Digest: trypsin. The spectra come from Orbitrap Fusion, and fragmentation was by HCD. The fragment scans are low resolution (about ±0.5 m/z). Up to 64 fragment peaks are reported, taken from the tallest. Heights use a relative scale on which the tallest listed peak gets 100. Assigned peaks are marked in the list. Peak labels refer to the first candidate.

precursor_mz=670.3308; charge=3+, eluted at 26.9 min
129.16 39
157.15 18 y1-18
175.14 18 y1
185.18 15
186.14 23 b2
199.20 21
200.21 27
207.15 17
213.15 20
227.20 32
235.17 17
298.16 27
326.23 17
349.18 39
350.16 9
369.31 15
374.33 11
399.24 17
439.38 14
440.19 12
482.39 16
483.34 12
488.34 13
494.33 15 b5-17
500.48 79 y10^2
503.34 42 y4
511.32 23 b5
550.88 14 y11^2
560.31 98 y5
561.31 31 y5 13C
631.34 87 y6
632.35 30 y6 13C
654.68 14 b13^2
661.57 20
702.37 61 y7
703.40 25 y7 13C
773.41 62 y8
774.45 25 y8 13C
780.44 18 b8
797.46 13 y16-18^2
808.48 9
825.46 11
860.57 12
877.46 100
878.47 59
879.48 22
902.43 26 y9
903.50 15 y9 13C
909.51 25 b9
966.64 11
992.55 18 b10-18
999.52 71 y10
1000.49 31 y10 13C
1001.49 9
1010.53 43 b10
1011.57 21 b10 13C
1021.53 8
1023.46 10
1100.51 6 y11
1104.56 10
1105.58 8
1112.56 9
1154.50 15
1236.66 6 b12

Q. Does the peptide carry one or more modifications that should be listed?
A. No reportable modification.

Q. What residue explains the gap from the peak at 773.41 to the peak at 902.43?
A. The gap equals 129.02 and corresponds to glutamate (E), which has a residue mass of 129.04.

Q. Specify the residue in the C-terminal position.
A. Arginine [R].

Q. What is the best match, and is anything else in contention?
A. GKPDLPATETPEAAAGPCQR
Probability: 99%
Other contenders: none found

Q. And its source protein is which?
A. RIKEN cDNA 2900026A02 gene (2900026A02Rik, A0A1B0GR85), residues 1403 to 1422.

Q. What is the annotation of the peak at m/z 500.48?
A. That's y10^2 at m/z 500.48, in other words the last 10 residues (PEAAAGPCQR), charge 2+.

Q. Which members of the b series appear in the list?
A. b2, b5, b8, b9, b10, b12 and b13.

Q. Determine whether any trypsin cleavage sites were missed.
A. No, none.